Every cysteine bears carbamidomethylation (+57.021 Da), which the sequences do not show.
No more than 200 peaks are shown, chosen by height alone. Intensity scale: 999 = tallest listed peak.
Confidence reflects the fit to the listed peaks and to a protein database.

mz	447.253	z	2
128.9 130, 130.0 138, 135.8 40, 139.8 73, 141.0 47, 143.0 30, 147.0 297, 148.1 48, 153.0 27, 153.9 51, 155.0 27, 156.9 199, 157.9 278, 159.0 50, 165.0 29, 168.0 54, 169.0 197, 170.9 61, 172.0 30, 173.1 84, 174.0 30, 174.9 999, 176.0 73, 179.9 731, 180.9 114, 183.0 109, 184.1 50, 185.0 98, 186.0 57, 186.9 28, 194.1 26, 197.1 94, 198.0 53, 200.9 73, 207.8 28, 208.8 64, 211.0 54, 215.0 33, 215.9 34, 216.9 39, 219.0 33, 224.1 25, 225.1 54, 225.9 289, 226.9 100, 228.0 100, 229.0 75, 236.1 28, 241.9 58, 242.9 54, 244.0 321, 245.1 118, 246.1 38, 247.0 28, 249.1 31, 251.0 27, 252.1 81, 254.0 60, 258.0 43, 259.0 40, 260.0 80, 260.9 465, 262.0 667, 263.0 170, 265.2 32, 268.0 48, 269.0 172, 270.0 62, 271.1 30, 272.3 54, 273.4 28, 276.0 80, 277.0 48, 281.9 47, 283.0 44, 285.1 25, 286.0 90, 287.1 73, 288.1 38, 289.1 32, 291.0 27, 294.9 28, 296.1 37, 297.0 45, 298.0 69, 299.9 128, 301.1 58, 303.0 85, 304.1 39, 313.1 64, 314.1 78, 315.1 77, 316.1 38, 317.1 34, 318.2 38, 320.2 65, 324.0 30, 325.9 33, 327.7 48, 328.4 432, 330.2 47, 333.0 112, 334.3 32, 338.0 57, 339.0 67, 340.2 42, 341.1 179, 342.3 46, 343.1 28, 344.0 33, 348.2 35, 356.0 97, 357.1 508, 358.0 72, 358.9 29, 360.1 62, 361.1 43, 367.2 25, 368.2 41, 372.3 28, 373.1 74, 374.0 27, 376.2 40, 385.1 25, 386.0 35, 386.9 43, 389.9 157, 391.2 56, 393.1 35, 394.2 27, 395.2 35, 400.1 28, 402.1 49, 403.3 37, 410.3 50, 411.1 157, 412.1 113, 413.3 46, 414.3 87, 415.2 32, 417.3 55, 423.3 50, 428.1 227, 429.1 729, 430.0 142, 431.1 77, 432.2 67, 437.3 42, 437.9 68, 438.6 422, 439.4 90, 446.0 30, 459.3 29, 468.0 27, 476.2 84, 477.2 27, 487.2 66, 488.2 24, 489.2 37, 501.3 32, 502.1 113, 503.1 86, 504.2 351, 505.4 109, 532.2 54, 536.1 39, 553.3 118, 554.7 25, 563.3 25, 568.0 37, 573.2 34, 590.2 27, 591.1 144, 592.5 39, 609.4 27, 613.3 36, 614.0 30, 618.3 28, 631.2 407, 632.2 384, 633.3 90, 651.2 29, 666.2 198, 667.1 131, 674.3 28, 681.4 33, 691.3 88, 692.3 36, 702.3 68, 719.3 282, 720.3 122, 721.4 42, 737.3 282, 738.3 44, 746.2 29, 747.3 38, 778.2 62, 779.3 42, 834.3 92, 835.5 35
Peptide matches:
* RAIYSQR (99%)
Mods: none
Molecular formula: C38H64N14O11
Matched intensity: 16%
Cleavages seen: 6 of 6
Source protein: Protein translocase subunit SecA (secA, Q8X996)
Taxon: Escherichia coli
Observed mass: 892.491 Da
Residues the ladder does not order: none
Peak labels: y1+ 174.9; b4+ 504.2; b6+ 719.3; y6+ 737.3; y5+ 666.2; b3+ 341.1; b5+ 591.1; a1+ 128.9; y4+ 553.3; y2-NH3+ 286.0; y2+ 303.0; a4+ 476.2; b2-NH3+ 211.0; y6+ iso1 738.3; b5-H2O+ 573.2

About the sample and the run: The sample was sourced from Escherichia coli. Sample conditions: material: cells. Proteolysis: trypsin. The instrument was LTQ Orbitrap Elite, and the fragmentation method was CID. MS2 resolution: low (0.5 m/z tolerance).